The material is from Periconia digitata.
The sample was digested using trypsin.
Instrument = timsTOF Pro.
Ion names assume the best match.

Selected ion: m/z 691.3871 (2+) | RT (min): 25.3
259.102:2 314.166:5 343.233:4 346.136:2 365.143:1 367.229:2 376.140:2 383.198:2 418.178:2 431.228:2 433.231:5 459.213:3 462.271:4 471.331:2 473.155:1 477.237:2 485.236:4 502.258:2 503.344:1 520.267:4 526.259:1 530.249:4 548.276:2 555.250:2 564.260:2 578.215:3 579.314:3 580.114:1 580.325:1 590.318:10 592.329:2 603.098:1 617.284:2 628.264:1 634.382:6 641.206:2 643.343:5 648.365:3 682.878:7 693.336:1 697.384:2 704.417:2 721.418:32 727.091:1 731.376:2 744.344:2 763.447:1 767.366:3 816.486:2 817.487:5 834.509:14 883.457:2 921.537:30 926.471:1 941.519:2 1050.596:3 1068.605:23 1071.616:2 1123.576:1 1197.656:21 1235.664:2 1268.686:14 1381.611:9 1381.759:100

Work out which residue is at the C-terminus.
K (lysine).

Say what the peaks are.
314.166 is b3, 343.233 is y3, 471.331 is y4, 520.267 is b9^2, 548.276 is b5, 590.318 is y10-H2O^2, 634.382 is y5, 643.343 is b6-H2O, 682.878 is precursor-NH3^2, 721.418 is y6, 816.486 is y7-H2O, 817.487 is y7-NH3, 834.509 is y7, 921.537 is y8, 1050.596 is y9-H2O, 1068.605 is y9, 1197.656 is y10, 1235.664 is b11, 1268.686 is y11

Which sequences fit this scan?
LAEFSISYKPVK 0.99

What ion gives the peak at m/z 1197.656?
m/z 1197.656 is due to y10, that is, the last 10 residues (EFSISYKPVK), charge 1+.

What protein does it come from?
40S ribosomal protein S15 (PDIGIT_LOCUS2330, A0A9W4U4V6), residues 124 to 135.

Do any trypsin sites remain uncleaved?
Zero missed sites.